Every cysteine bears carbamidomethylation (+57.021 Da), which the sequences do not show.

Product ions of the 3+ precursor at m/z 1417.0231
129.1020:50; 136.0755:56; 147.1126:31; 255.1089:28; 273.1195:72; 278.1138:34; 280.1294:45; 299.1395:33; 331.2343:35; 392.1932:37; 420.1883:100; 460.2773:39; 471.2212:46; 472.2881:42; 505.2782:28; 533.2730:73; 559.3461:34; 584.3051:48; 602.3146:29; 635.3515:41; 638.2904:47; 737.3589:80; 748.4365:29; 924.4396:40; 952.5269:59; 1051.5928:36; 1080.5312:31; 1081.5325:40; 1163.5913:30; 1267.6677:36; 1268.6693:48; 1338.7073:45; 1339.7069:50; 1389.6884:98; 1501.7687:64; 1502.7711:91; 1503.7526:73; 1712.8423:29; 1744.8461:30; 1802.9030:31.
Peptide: GSQFIIDPEKIGYETCAYM[Oxidation]GLNLKNPENFDEVVEALK isolated at M+1 [70%] or GSQFIIDPEKIGYETCAYM[Oxidation]GLN[Deamidated]LKNPENFDEVVEALK [10%]
The 1 Da shift has two readings: isotope or deamidation.
Observed mass: 4248.047 Da (M+1 peak)
Explained peaks, taking the likeliest candidate:
129.1020:50 <y1-H2O>; 136.0755:56 <imm(Y)>; 147.1126:31 <y1>; 255.1089:28 <b3-H2O>; 273.1195:72 <b3>; 278.1138:34 <none>; 280.1294:45 <none>; 299.1395:33 <none>; 331.2343:35 <y3>; 392.1932:37 <a4>; 420.1883:100 <b4>; 460.2773:39 <y4>; 471.2212:46 <none>; 472.2881:42 <none>; 505.2782:28 <a5>; 533.2730:73 <b5>; 559.3461:34 <y5>; 584.3051:48 <none>; 602.3146:29 <none>; 635.3515:41 <none>; 638.2904:47 <none>; 737.3589:80 <none>; 748.4365:29 <none>; 924.4396:40 <none>; 952.5269:59 <none>; 1051.5928:36 <none>; 1080.5312:31 <none>; 1081.5325:40 <none>; 1163.5913:30 <y10>; 1267.6677:36 <b12-H2O>; 1268.6693:48 <b12-H2O M+1>; 1338.7073:45 <none>; 1339.7069:50 <none>; 1389.6884:98 <y12>; 1501.7687:64 <none>; 1502.7711:91 <none>; 1503.7526:73 <none>; 1712.8423:29 <none>; 1744.8461:30 <none>; 1802.9030:31 <none>.

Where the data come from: The sample material stems from Prevotella intermedia ATCC 25611 = DSM 20706. Experimental condition: strain: ATCC 25611; medium: brain-heart infusion and tryptic soy broth with hemin, vitamin K and cysteine; time: 24 h growth. Protease: trypsin. The mass spectrometer used for acquisition was Orbitrap Fusion Lumos.